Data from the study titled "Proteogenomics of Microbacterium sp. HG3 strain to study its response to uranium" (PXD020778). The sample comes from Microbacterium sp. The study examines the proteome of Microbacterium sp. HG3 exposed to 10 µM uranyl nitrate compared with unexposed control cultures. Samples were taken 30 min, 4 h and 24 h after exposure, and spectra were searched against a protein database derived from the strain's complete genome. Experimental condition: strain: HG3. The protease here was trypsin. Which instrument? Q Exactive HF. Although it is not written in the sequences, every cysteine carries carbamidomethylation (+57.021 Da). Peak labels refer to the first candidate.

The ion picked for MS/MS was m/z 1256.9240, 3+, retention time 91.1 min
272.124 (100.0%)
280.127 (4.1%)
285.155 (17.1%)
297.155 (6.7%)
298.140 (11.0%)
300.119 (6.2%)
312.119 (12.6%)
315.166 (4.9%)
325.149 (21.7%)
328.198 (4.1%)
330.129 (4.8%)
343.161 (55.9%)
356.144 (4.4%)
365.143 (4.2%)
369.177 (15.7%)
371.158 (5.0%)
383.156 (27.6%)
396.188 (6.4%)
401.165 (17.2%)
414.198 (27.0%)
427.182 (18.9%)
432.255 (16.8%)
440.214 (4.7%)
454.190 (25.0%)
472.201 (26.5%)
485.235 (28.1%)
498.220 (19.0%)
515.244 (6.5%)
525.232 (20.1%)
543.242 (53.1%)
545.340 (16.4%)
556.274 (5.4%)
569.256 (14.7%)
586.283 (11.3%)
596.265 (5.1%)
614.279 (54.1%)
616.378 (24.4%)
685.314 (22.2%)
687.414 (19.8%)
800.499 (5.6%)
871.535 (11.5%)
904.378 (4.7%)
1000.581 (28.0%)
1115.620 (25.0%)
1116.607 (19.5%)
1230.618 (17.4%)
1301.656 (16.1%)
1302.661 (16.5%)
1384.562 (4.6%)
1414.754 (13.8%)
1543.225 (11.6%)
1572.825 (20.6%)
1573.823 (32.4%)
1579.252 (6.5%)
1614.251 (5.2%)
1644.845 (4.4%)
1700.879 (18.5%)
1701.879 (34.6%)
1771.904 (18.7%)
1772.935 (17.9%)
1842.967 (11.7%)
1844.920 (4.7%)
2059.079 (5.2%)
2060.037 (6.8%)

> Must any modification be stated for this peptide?
The answer is no.

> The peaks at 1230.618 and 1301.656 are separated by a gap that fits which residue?
Difference 71.038, in line with alanine (A) (residue mass 71.037).

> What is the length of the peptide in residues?
Its length is 39 residues.

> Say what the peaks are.
y3 +REK: 432.26
y4 +L: 545.34
y5 +A: 616.38
y6 +A: 687.41
y7 +L: 800.50
y8 +A: 871.54
y9 +E: 1000.58
y11 +DD: 1230.62
y12 +A: 1301.66
y13 +L: 1414.75
y15 +GT: 1572.83
y17 +GA: 1700.88
y18 +A: 1771.90
y19 +A: 1842.97
b3 +AAE: 272.12
b4 +A: 343.16
b5 +E: 472.20
b6 +A: 543.24
b7 +A: 614.28
b8 +A: 685.31
b4-H2O: 325.15
b5-H2O: 454.19
b6-H2O: 525.23
b7-H2O: 596.27
a4: 315.17
a6: 515.24
a7: 586.28
int EAE-H2O: 312.12
int EAE: 330.13
int AEAE: 401.17
y12 iso1: 1302.66
y15 iso1: 1573.82
y17 iso1: 1701.88

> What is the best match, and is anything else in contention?
AAEAEAAAGEDFGGQSFTSEAAGAGTLADDEALAALREK (prob. 99%)